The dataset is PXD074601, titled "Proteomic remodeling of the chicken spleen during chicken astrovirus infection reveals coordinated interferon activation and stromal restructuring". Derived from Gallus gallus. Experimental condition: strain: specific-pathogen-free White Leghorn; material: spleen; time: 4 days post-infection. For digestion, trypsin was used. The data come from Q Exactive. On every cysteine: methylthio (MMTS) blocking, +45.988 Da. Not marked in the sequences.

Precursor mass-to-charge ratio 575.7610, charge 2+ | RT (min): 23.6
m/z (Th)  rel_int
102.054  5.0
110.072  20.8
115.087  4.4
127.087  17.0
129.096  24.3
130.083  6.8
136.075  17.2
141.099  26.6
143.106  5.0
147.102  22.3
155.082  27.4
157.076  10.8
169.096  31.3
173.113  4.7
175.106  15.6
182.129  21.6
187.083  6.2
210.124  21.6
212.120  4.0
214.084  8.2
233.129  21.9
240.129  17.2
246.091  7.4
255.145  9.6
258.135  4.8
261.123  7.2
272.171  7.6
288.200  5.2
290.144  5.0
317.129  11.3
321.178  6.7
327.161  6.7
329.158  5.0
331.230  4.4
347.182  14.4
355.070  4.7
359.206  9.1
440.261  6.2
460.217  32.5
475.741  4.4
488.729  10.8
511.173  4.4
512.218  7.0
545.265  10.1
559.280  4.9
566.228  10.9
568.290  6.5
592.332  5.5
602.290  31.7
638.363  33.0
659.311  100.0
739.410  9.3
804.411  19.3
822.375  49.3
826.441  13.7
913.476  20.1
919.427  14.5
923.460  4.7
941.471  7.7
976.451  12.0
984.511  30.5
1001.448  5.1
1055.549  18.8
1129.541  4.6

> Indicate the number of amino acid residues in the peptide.
12 residues.

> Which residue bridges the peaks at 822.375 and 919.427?
Difference 97.052, in line with proline (P) (residue mass 97.053).

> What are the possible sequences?
SSGPYGGGESPR
Conf.: 99%

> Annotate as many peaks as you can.
immonium E = 102.054, immonium Y = 136.075, b3-H2O = 214.084, y2-NH3 = 255.145, y2 = 272.171, y3 = 359.206, y9++ = 460.217, y10++ = 488.729, y5 = 545.265, y6 = 602.290, y7 = 659.311, y8 = 822.375, y9 = 919.427, y10 = 976.451

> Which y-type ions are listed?
y2, y3, y5, y6, y7, y8, y9 and y10.

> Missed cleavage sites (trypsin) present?
No.

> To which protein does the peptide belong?
Heteroous nuclear ribonucleoprotein A1 (HNRNPA1, A0A8V0ZRC6), residues 344 to 355.